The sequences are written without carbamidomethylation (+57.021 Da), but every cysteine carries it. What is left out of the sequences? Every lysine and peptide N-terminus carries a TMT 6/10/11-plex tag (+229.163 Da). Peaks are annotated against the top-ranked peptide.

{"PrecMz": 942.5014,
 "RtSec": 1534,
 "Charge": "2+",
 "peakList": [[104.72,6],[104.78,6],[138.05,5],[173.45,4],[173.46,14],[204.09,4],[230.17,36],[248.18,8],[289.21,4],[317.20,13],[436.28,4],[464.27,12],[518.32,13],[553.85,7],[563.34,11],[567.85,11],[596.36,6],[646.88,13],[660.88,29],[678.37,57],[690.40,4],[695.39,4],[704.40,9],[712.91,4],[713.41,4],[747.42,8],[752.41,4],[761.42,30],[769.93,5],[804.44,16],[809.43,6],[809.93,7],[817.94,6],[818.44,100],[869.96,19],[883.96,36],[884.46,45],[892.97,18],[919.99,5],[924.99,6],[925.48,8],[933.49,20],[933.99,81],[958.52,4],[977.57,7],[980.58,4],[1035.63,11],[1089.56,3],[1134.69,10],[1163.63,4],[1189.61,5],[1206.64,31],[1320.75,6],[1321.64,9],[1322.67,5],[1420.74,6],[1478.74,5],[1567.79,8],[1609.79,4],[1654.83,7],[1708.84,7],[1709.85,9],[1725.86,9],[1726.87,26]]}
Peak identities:
- y(9), 1206.64
- y(11) +VD, 1420.74
- y(12) +F, 1567.79
- b(1) +S, 317.20
- b(2) +F, 464.27
- b(3) +V, 563.34
- b(4) +D, 678.37
- b(5) +K, 1035.63
- b(6) +V, 1134.69
- b(6)(2+), 567.85
- b(7)(2+) +G, 596.36
- b(8) +E, 1320.75
- b(8)(2+), 660.88
- b(9)(2+) +S, 704.40
- b(10)(2+) +N, 761.42
- b(11)(2+) +N, 818.44
- b(12)(2+) +M, 883.96
- y(9)-17, 1189.61
- b(9)-18(2+), 695.39
- b(10)-18(2+), 752.41
- b(11)-18(2+), 809.43
- b(11)-17(2+), 809.93
- a(1), 289.21
- a(2), 436.28
- precursor-18(2+), 933.49
- precursor-17(2+), 933.99
- tag ion, 230.17
- b(12)(2+) M+1, 884.46
Sequences that fit:
- SFVDKVGESNNMV	very strong
Elemental formula: C76[13C]8H136N18[15N]2O26S | Explained intensity: 68% | Bonds covered: 12 of 12 | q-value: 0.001 | From protein: Vesicle transport protein GOT1B (GOLT1B, Q9Y3E0) | Protein positions: 126-138 | Order taken from the database: none

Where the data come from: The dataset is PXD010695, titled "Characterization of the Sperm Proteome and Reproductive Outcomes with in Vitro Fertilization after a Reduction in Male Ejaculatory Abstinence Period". The biological source of the sample is Homo sapiens. Experimental condition: material: sperm from semen; clinical group: normal. Digested with trypsin. Peptides were fragmented with HCD and the spectra were recorded on Orbitrap Fusion.